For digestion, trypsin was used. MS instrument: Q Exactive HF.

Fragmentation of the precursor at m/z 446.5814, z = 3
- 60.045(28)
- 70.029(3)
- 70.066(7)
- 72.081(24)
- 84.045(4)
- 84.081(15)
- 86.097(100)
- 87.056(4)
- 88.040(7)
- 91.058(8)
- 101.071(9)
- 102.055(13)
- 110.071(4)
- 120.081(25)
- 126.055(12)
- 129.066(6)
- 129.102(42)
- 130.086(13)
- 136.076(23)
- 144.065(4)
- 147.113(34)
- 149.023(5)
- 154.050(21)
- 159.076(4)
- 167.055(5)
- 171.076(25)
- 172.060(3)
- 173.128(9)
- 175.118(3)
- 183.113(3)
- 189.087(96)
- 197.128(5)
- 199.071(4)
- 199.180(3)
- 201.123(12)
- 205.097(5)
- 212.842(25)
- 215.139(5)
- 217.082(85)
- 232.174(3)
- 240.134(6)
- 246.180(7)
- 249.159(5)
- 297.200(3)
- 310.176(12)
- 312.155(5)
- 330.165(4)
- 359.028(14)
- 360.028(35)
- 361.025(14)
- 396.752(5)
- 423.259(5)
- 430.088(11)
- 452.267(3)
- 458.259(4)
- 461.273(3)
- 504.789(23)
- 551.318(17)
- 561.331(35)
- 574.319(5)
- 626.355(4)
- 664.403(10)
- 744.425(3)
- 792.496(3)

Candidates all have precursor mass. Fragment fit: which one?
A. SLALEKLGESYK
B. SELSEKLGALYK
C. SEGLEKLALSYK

Best fit: B

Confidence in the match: 99%
Ions assigned:
147.113	y1
310.176	y2
423.259	y3
551.318	y5
664.403	y6
792.496	y7
396.752	y7^2
461.273	y8^2
504.789	y9^2
561.331	y10^2
217.082	b2
330.165	b3
129.102	y1-H2O
130.086	y1-NH3
452.267	y8-H2O^2
199.071	b2-H2O
312.155	b3-H2O
60.045	a1
189.087	a2
101.071	internal-GA-CO
129.066	internal-GA
173.128	internal-LS-CO
183.113	internal-LS-H2O
201.123	internal-LS
458.259	internal-LSEK
84.045	immonium E-H2O
84.081	immonium K-NH3
86.097	immonium L/I
102.055	immonium E
136.076	immonium Y